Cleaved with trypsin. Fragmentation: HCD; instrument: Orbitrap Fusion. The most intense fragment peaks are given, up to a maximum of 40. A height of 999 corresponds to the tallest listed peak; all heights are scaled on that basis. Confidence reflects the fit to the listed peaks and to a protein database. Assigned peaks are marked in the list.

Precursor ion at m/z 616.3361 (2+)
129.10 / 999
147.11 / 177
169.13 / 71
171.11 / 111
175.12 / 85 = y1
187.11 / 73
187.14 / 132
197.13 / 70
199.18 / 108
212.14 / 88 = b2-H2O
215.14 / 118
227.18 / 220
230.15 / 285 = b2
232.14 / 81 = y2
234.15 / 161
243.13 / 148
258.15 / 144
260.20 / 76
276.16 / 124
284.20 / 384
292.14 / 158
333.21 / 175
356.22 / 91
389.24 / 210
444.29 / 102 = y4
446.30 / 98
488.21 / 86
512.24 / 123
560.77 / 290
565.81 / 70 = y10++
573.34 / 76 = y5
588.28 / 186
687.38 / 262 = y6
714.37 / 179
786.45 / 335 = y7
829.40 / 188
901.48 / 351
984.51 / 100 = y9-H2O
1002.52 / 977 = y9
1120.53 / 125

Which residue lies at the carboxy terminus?
Residue: arginine (R).

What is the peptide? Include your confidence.
TKTDVNEIVGR (99%)

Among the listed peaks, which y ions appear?
y1, y2, y4, y5, y6, y7, y9 and y10.

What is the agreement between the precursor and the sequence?
That is an error of +0.7 ppm, since the calculated m/z is 616.3357.

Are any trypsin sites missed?
1, on the C-terminal side of K2.